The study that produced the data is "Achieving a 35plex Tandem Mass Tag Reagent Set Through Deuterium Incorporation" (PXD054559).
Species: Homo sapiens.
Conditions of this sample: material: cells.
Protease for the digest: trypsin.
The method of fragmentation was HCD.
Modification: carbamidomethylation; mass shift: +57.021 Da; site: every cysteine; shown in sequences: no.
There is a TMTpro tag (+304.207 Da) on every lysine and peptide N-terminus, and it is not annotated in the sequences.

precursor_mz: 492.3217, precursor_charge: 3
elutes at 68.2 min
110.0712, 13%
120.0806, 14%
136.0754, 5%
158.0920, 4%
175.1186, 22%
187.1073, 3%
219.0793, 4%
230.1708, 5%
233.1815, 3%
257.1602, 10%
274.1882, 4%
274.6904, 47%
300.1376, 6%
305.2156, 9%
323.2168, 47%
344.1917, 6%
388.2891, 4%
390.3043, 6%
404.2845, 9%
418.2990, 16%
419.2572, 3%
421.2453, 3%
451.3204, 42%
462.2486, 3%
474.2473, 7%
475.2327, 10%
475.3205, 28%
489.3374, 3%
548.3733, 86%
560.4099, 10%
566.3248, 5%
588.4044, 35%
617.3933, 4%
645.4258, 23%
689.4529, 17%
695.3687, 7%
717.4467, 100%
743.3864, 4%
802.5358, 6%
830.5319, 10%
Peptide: LGLEIPPK
Certainty: almost certain
Formula: C57[13C]14H121N11[15N]4O17
Precursor mass error: +1.1 ppm
Explained intensity: 75%
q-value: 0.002
From protein: Phosphatidylserine decarboxylase proenzyme, mitochondrial (PISD, Q9UG56)
Protein positions: 94-101
Protein's organism: Homo sapiens
Measured neutral mass: 1473.943 Da
Order taken from the database: none
Peak labels:
y(1): 451.32
y(2): 548.37
y(2)++: 274.69
y(3): 645.43
y(3)++: 323.22
b(1): 418.30
b(2): 475.32
b(3): 588.40
b(4): 717.45
b(5): 830.53
a(1): 390.30
a(3): 560.41
a(4): 689.45
a(5): 802.54
whole tag: 305.22